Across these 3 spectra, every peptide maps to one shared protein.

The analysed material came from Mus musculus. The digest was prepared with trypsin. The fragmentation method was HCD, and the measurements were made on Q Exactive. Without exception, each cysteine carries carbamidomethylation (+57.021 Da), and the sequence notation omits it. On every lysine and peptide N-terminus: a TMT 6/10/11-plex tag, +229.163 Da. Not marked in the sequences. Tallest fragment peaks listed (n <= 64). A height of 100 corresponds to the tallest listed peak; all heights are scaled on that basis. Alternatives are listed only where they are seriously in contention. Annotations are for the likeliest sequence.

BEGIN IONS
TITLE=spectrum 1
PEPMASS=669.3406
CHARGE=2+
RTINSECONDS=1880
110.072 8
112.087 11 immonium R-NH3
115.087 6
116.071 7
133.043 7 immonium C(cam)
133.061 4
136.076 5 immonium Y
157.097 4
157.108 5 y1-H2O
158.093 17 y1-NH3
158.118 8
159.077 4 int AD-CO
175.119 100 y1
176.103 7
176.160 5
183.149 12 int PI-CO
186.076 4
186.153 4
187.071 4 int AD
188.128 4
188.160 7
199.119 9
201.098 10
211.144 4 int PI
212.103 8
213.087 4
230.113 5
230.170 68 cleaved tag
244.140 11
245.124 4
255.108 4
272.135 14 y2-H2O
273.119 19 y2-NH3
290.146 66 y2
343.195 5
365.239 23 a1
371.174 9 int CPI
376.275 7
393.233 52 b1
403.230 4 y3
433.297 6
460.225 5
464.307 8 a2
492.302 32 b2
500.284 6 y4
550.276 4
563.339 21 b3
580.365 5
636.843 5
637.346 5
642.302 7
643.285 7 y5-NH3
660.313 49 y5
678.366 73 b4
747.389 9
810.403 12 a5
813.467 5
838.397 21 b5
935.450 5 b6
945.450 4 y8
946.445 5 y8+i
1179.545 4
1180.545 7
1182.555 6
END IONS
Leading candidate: YVADCPIN(deam)R - very strong

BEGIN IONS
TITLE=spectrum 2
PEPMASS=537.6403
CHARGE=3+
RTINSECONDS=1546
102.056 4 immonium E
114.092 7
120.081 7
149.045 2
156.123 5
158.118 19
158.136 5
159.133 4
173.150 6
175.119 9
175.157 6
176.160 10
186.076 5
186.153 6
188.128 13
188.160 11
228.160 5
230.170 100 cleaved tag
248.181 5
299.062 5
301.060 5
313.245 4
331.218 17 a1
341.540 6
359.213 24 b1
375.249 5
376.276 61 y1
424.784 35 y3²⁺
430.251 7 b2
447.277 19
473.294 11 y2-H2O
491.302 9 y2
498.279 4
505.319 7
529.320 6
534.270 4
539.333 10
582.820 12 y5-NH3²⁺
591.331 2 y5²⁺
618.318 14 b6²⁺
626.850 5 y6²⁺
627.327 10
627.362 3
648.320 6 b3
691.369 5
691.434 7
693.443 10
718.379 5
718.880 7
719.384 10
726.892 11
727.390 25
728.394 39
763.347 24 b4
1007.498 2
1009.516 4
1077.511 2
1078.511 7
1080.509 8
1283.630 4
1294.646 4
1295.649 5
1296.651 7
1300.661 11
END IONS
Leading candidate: EAW(diox)DKDK - strong

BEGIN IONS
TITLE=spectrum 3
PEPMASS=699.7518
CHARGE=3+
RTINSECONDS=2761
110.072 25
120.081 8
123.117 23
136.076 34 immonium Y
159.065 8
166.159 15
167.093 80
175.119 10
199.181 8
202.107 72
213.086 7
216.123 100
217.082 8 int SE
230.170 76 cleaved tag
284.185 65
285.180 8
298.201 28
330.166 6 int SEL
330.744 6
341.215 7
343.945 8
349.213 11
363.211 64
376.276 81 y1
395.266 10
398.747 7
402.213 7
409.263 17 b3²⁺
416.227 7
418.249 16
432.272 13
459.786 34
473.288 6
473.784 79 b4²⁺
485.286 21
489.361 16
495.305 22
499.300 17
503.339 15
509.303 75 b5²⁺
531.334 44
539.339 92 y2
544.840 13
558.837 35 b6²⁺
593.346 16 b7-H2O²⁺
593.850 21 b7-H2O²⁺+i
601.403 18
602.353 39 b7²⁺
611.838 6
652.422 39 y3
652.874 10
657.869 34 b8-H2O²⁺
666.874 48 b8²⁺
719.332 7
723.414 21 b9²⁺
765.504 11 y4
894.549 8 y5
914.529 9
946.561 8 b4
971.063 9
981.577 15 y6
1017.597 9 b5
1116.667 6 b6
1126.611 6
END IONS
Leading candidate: KTQ(deam)EAVSELIYK - strong

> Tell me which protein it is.
Nebulin (Neb, A0A571BF58).